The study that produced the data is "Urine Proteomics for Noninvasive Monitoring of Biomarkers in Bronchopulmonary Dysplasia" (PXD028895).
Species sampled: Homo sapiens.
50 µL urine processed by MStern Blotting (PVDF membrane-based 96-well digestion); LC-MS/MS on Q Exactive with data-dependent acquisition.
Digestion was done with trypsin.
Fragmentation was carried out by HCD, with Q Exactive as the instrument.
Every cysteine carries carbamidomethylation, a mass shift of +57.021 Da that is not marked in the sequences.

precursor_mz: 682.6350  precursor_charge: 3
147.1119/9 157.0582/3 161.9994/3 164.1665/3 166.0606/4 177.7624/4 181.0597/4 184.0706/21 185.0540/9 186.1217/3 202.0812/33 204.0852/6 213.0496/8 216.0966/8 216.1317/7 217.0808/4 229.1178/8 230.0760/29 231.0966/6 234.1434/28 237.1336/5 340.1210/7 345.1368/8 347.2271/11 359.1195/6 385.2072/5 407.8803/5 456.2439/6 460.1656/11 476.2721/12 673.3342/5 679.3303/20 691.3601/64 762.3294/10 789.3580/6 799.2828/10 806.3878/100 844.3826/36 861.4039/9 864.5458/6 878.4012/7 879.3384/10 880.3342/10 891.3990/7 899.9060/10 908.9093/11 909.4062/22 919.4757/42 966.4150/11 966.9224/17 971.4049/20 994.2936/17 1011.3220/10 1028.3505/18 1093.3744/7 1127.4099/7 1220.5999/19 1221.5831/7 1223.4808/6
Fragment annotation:
* 147.1119 = y1 +K
* 234.1434 = y2 +S
* 347.2271 = y3 +L
* 476.2721 = y4 +E
* 691.3601 = y6 +SQ
* 806.3878 = y7 +D
* 919.4757 = y8 +I
* 1220.5999 = y11 +SDV
* 679.3303 = y12 2+ +H
* 844.3826 = y15 2+ +SNE
* 908.9093 = y16 2+ +E
* 966.4150 = y17 2+ +D
* 230.0760 = b2 +ND
* 359.1195 = b3 +E
* 1028.3505 = b9
* 1127.4099 = b10 +V
* 216.1317 = y2-H2O
* 789.3580 = y7-NH3
* 899.9060 = y16-H2O 2+
* 213.0496 = b2-NH3
* 1011.3220 = b9-NH3
* 1223.4808 = b11-NH3
* 202.0812 = a2
* 216.0966 = internal SQ
* 217.0808 = internal ES
* 229.1178 = internal ID
* 340.1210 = internal HSD
* 345.1368 = internal SQE
* 460.1656 = internal ESNE
* 909.4062 = y16 2+ isotope
* 966.9224 = y17 2+ isotope
Possible identities:
1. NDESNEHSDVIDSQELSK 0.99
Modifications: none; Chemical formula: C81H128N24O38; Monoisotopic mass: 2044.8821 Da; Error: +0.5 ppm; Share of listed intensity explained: 74%; Backbone bonds with an ion: 13 of 17; Protein: Osteopontin (SPP1, P10451); Taxon: Homo sapiens; Observed mass: 2044.883 Da; Peptide ends: one end was not made by the enzyme